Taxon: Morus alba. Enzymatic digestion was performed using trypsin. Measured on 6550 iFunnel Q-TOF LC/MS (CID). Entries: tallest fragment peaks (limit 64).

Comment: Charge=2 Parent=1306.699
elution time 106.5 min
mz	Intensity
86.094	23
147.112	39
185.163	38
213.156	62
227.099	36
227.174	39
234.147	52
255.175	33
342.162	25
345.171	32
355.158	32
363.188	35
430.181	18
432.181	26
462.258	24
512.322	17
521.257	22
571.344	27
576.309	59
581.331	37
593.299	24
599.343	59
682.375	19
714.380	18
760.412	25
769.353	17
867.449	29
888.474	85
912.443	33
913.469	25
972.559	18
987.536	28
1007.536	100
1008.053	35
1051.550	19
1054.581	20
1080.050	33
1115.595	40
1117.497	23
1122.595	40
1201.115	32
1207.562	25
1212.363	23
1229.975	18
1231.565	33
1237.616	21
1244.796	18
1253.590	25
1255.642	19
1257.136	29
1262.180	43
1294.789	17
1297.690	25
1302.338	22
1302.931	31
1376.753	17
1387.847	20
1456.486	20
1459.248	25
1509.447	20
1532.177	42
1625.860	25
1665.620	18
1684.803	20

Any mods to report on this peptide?
No.

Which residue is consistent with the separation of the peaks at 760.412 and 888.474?
Peak-to-peak difference 128.062; matches glutamine (Q), residue mass 128.059.

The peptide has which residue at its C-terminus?
Lysine, written K.

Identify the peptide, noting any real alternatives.
- VILEGSPESPLDFIQVQIANVESK [0.99]

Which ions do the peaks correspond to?
y1 = 147.112 | y2 = 234.147 | y3 = 363.188 | y4 = 462.258 | y5 = 576.309 | y7 = 760.412 | y8 = 888.474 | y9 = 987.536 | y10 = 1115.595 | y18²⁺ = 1007.536 | y23²⁺ = 1257.136 | b2 = 213.156 | b6 = 599.343 | b11 = 1122.595 | b12 = 1237.616 | b15 = 1625.860 | y3-H2O = 345.171 | b6-H2O = 581.331 | a2 = 185.163 | a6 = 571.344 | precursor-H2O²⁺ = 1297.690 | int IL = 227.174 | int PLDFIQ = 714.380 | imm L/I = 86.094

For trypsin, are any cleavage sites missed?
No missed cleavages.